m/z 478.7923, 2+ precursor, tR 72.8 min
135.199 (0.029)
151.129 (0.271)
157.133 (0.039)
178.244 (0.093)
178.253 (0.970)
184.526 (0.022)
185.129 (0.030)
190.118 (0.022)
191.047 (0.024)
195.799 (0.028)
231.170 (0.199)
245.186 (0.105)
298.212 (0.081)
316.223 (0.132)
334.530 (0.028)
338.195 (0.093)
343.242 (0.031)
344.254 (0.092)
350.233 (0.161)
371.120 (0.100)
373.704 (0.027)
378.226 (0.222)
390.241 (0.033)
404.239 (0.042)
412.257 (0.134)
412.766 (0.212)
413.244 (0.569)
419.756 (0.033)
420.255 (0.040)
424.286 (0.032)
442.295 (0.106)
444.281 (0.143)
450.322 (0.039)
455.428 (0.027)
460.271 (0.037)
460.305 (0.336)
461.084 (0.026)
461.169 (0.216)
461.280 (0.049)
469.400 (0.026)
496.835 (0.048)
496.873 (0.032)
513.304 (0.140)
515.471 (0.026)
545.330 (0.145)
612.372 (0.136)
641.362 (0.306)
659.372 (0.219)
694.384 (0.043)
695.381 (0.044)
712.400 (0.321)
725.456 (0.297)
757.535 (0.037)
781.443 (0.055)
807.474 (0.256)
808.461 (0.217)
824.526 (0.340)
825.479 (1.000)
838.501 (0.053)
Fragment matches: [(157.133, "a2"), (185.129, "b2"), (245.186, "y2"), (298.212, "b3"), (316.223, "y3"), (412.257, "b4"), (444.281, "y4"), (513.304, "b5"), (545.330, "y5"), (641.362, "b6"), (659.372, "y6"), (694.384, "b7-H2O"), (712.400, "b7"), (807.474, "b8-H2O"), (808.461, "b8-NH3"), (825.479, "b8")]
Call: ALINTQALL, probability 99%
PTMs: none | Error: -0.2 ppm | Explained intensity: 38% | Bond coverage: 7 of 8 | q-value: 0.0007 | Taxon: Homo sapiens | Order not fixed by the main ion series: A1-L2

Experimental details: This sample is of Homo sapiens origin. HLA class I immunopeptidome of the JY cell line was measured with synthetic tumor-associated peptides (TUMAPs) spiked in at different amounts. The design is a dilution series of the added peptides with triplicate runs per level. Sample conditions: strain: JY cell line. Sample preparation did not include digestion with a protease. MS/MS fragmentation: CID.